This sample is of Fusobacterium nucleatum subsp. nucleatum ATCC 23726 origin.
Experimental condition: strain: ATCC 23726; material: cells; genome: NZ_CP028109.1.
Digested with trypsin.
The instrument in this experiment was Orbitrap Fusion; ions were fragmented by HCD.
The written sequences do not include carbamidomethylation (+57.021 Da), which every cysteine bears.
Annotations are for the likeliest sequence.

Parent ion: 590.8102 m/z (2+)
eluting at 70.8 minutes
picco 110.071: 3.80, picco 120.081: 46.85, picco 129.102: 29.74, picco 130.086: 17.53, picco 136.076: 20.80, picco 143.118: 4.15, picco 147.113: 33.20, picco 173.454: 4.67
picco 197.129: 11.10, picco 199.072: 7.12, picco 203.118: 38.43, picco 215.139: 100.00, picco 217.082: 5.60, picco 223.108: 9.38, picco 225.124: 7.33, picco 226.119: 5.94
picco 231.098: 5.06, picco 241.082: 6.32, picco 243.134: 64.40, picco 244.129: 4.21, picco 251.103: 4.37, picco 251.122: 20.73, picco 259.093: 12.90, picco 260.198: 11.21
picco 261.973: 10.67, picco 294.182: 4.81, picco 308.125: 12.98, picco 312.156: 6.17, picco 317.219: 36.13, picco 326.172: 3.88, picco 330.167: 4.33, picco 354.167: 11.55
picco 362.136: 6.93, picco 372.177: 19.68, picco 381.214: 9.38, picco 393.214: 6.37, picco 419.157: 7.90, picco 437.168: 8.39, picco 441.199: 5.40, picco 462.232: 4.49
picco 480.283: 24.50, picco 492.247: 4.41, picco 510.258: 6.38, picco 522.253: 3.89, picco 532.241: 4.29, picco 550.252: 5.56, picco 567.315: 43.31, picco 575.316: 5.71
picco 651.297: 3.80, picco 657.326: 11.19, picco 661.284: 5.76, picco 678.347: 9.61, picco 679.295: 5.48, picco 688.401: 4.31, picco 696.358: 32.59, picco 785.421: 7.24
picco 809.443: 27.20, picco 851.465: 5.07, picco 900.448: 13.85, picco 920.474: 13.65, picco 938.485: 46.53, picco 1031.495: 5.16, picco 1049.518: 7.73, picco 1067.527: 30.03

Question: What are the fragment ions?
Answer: 147.11 -> y1 | 260.20 -> y2 | 317.22 -> y3 | 480.28 -> y4 | 567.32 -> y5 | 696.36 -> y6 | 809.44 -> y7 | 938.49 -> y8 | 1067.53 -> y9 | 243.13 -> b2 | 372.18 -> b3 | 129.10 -> y1-H2O | 130.09 -> y1-NH3 | 678.35 -> y6-H2O | 920.47 -> y8-H2O | 1049.52 -> y9-H2O | 225.12 -> b2-H2O | 354.17 -> b3-H2O | 215.14 -> a2 | 199.07 -> int(ES-H2O) | 217.08 -> int(ES) | 223.11 -> int(SY-CO) | 231.10 -> int(EE-CO) | 241.08 -> int(EE-H2O) | 251.10 -> int(SY) | 259.09 -> int(EE) | 308.13 -> int(SYG) | 312.16 -> int(LES-H2O) | 330.17 -> int(LES) | 437.17 -> int(ESYG) | 136.08 -> Y immonium

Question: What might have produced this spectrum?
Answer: IEELESYGIK [99%]

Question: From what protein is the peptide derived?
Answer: Lysine--tRNA ligase (lysS, Q8RG52), residues 21 to 30.

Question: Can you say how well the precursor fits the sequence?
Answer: Calculated m/z: 590.8084; error: +3.0 ppm.

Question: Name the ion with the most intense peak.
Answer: The signal at m/z 215.139 is annotated a2: the first 2 residues (IE), charge 1+, minus CO.